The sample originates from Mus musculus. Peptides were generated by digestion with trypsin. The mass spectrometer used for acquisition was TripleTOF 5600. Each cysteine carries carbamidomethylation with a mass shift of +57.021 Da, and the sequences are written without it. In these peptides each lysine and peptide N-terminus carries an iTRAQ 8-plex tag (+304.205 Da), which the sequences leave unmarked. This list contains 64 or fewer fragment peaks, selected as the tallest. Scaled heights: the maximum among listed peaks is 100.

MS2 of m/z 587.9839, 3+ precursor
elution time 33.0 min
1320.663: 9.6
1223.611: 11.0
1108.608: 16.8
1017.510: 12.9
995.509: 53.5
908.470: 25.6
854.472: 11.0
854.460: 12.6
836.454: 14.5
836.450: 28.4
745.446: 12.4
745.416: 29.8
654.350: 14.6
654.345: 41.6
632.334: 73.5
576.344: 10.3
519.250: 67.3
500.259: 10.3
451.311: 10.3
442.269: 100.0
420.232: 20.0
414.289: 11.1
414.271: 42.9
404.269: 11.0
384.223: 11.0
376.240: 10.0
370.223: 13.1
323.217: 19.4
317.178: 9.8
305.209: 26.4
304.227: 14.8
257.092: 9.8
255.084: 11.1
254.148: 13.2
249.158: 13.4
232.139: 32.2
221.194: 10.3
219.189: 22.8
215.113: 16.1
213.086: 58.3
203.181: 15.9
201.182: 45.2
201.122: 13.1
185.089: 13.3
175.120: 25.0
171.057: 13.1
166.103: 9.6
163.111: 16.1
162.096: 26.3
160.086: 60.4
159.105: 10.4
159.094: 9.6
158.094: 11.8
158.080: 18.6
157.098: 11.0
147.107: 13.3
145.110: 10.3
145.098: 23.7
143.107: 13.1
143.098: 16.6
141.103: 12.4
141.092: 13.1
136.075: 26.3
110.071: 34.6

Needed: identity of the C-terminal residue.
The residue is arginine (R).

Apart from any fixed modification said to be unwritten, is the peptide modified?
None.

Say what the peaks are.
- 110.071: Imm-H
- 136.075: Imm-Y
- 158.094: y1-NH3+
- 175.120: y1+
- 201.122: IS internal
- 213.086: PD internal
- 215.113: y2-NH3+
- 232.139: y2+
- 305.209: cleaved tag
- 384.223: b4++
- 414.271: a1+
- 442.269: b1+
- 500.259: b6-H2O++
- 519.250: y5+
- 632.334: y6+
- 654.350: b3+
- 745.416: y7+
- 836.454: b5-H2O+
- 854.472: b5+
- 908.470: y8+
- 995.509: y9+
- 1108.608: y10+
- 1223.611: y11+
- 1320.663: y12+

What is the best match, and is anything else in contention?
HPDISYILGTEGR [secure, 99%]

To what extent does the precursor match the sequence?
The theoretical value, m/z 587.9861, yields a relative error of -3.7 ppm.

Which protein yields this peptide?
Nuclear pore complex protein Nup107 (Nup107, Q8BH74), residues 74 to 86.

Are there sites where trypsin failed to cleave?
None present.